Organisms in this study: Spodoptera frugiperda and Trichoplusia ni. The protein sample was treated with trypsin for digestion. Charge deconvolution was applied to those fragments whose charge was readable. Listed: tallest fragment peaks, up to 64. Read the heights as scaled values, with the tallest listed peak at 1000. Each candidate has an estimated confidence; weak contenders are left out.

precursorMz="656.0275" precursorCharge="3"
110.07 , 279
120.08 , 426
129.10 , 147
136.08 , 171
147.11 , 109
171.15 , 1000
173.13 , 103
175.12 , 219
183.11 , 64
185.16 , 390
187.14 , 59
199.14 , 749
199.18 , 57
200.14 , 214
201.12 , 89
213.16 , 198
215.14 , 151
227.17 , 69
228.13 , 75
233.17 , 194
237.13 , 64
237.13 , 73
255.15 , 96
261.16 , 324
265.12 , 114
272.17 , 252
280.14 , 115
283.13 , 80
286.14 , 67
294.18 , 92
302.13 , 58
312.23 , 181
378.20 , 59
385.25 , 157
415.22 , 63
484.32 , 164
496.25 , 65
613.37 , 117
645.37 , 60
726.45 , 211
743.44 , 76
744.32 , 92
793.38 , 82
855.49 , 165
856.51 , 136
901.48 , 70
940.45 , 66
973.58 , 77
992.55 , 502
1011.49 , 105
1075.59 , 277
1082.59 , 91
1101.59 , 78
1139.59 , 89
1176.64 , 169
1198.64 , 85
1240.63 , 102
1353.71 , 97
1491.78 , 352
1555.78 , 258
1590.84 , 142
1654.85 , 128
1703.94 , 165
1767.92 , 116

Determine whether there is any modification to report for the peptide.
Yes. On the peptide: oxidation on M9.

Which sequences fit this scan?
VVLVSDLTM(ox)HELEVLPR (prob. 99%)

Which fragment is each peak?
171.15 a2
199.14 b2
992.55 y8
185.16 internal VL-CO
1491.78 y13-CH4SO
110.07 Imm-H
1075.59 y9-CH4SO
1555.78 y13
272.17 y2
175.12 y1
213.16 internal VL
312.23 b3
1176.64 y10-CH4SO
1703.94 y15-CH4SO
855.49 y7
484.32 y4
385.25 y3
215.14 internal LT
1590.84 y14-CH4SO
1654.85 y14
613.37 y5
1767.92 y15
1240.63 b11
1353.71 b12
255.15 y2-NH3
1139.59 y9
415.22 internal LVSD
187.14 internal LT-CO
302.13 internal VSD

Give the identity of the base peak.
Ion: a2. m/z: 171.15. Corresponds to the first 2 residues (VV), charge 1+, minus CO.

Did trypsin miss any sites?
Count: 0.